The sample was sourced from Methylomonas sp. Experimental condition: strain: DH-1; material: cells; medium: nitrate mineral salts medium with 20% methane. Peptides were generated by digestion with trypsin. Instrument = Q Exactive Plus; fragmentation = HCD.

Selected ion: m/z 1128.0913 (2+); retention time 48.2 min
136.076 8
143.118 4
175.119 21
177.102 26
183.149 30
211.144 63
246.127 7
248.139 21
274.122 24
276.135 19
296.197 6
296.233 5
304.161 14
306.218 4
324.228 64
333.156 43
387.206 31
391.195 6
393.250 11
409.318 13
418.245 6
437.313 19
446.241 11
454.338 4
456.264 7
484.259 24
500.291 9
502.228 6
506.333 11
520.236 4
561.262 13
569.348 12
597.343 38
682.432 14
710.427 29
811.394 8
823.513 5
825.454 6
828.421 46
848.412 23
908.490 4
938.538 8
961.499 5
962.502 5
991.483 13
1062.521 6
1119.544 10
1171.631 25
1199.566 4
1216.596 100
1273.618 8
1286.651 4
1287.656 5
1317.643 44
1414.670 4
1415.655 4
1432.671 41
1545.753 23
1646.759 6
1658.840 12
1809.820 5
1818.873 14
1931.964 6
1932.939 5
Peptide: LPIIC[+57.0215]LIDTPGAYPGIGAEER, high, 99%
Molecular formula: C101H163N25O31S
Monoisotopic mass: 2254.1668 Da
Matched intensity: 74%
Bonds covered: 15 of 20
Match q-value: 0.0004
Precursor neutral mass: 2254.168 Da
Residues the ladder does not order: L1-P2, P14-I16, G17-E19
Ions assigned: y1 +R 175.119; y2 +E 304.161; y5 +GAE 561.262; y8 +PGI 828.421; y9 +Y 991.483; y10 +A 1062.521; y11 +G 1119.544; y12 +P 1216.596; y13 +T 1317.643; y14 +D 1432.671; y15 +I 1545.753; y16 +L 1658.840; y17 +C[+57.0215] 1818.873; y18 +I 1931.964; b2 +LP 211.144; b3 +I 324.228; b4 +I 437.313; b5 +C[+57.0215] 597.343; b6 +L 710.427; b7 +I 823.513; b8 +D 938.538; y8-NH3 811.394; y12-NH3 1199.566; y14-H2O 1414.670; y14-NH3 1415.655; b3-H2O 306.218; a2 183.149; a3 296.233; a4 409.318; a5 569.348; a6 682.432; int. IC[+57.0215]-CO 246.127; int. IC[+57.0215] 274.122; int. IIC[+57.0215] 387.206; int. PIIC[+57.0215] 484.259; int. IIC[+57.0215]L 500.291; imm(Y) 136.076